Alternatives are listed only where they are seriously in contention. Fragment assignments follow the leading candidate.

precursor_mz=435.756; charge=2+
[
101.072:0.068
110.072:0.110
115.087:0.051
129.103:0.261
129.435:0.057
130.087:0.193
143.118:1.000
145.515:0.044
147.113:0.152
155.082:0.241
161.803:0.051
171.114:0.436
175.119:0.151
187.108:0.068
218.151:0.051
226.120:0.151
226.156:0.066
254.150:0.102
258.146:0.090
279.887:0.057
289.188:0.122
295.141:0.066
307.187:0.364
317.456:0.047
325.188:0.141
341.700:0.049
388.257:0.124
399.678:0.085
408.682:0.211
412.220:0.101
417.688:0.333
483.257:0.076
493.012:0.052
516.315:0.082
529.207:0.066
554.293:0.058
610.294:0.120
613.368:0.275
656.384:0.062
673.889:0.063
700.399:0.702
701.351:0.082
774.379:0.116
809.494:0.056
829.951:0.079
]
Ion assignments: y1 = 147.113; y2 = 218.151; y3 = 289.188; y4 = 388.257; y5 = 516.315; y6 = 613.368; y6(2+) = 307.187; y7 = 700.399; b2 = 171.114; b3 = 258.146; b5 = 483.257; y1-18 = 129.103; y1-17 = 130.087; y7-18(2+) = 341.700; a2 = 143.118; int VS = 187.108; int PQ = 226.120; int PQV = 325.188; int VSPQ = 412.220; immonium Q = 101.072
Proposed sequence: AVSPQVAAK
P(correct): 0.99
Modified residues: none; Molecular formula: C38H67N11O12; Calculated monoisotopic mass: 869.4971 Da; Intensity explained: 65%; Cleavages seen: 7 of 8; Protein: Peptidoglycan D,D-transpeptidase PbpA (pbpA, P9WKD1); Neutral mass: 869.497 Da

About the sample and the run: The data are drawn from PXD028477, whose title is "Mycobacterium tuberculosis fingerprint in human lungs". The study covers Homo sapiens and Mycobacterium tuberculosis H37Rv. EBC lyophilised; 35 µg protein in 5% SDS, TCEP/chloroacetamide, S-Trap trypsin digestion; nanoLC C18 50 cm, 60 min gradient, Q Exactive HF-X DDA top12 HCD; Mascot search against human and M. tuberculosis H37Rv. Experimental condition: material: exhaled breath condensate; extract: total protein, trypsin digest. The protease here was trypsin. Which instrument? Q Exactive HF-X.